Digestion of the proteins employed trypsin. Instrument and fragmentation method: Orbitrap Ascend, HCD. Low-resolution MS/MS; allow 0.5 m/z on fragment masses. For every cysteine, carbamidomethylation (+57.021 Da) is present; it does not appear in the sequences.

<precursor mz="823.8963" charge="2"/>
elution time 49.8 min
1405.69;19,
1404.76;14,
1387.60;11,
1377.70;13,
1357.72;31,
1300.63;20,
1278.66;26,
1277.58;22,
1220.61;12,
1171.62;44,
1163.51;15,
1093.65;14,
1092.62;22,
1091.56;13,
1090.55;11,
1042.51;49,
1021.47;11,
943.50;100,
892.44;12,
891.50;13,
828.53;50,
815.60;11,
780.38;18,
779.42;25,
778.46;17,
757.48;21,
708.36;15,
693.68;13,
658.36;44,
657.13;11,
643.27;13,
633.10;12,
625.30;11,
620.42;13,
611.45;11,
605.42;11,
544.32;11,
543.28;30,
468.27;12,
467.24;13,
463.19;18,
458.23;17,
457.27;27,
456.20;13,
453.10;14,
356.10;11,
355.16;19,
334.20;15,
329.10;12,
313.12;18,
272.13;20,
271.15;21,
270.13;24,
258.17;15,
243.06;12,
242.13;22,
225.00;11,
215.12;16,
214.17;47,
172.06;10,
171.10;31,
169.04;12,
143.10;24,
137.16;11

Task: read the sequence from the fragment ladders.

The precursor sits at m/z 823.8963 with charge 2+, so the neutral mass is 1645.778 Da.

y ions in order from the C-terminus, measured from water plus a proton (19.018):
y? 543.28: +524.26 = a gap (residues unknown)
y? 658.36: +115.08 = D
y? 757.48: +99.12 = V
y? 828.53: +71.05 = A
y? 943.50: +114.97 = D
y? 1042.51: +99.01 = V
y? 1171.62: +129.11 = E
y? 1300.63: +129.01 = E
y? 1357.72: +57.09 = G
MH+ - last y ion: 289.07 = possibly C(+57.02) + E (order not shown)

b ladder as read from the N-terminus, with a proton (1.007) as the base:
b2 143.10: +142.09 = a mass that would fit A + A
b? 605.42: +462.32 = a gap (residues unknown)

From b 143.10, y 1357.72 and the neutral mass: 146.97 = F

Putting the steps together: [gap 142.09]FGEEVDAVD[gap 524.26]. This is not a full sequence.

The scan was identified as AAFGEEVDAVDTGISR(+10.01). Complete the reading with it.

AA accounts for the 142.09 gap (calc. 142.074).
TGISR(+10.01) accounts for the 524.26 gap (calc. 524.295).
Its calculated mass is 1645.782 Da, and the precursor gives 1645.778.

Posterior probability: 99%
Labelled peaks: 943.50 y9, 828.53 y8, 1042.51 y10, 1171.62 y11, 658.36 y6, 1357.72 y13, 543.28 y5, 143.10 b2, 757.48 y7, 1300.63 y12, 329.10 b4-H2O, 605.42 b6, 544.32 y5 isotope